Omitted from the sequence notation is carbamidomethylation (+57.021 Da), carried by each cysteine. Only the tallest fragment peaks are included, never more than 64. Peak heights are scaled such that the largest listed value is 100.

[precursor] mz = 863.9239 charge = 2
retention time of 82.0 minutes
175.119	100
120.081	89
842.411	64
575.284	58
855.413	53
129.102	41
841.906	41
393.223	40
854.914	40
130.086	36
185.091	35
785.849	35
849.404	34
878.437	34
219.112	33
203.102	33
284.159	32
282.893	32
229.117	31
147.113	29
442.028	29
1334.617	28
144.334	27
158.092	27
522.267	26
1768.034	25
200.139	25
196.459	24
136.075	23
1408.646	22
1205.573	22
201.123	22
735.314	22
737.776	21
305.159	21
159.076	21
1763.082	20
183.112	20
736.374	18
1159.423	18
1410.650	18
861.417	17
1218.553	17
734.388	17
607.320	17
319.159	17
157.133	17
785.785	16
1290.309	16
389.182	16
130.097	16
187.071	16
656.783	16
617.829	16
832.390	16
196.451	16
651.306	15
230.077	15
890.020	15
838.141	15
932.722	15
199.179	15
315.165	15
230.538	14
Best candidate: TTVFERDQVEEAFR [secure, 99%]
Formula: C75H115N21O26
Error: +0.6 ppm
Share of listed intensity explained: 50%
Backbone bonds with an ion: 8 of 13
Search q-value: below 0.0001
Observed mass: 1725.833 Da
Explained peaks:
175.119	y1
120.081	Imm-F
575.284	y9^2+
855.413	p-NH3^2+
393.223	y3
854.914	p-H2O^2+
185.091	b2-H2O
849.404	b7
878.437	y7
219.112	internal-AF
203.102	b2
284.159	b3-H2O
229.117	internal-VE
1334.617	b11
158.092	y1-NH3
522.267	y4
1408.646	y11-NH3
1205.573	b10
201.123	internal-TV
305.159	y2-NH3
183.112	internal-TV-H2O
861.417	y7-NH3
734.388	b6
832.390	b7-NH3
651.306	y5

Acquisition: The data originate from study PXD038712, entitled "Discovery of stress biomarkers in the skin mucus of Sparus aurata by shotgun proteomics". The sample was obtained from Sparus aurata. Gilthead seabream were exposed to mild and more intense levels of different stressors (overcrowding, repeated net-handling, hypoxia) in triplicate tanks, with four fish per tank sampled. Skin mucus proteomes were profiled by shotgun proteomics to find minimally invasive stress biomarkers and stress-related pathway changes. Recorded for this sample: material: skin mucus; treatment: hypoxia. Protease used: trypsin. Spectra were acquired on Q Exactive.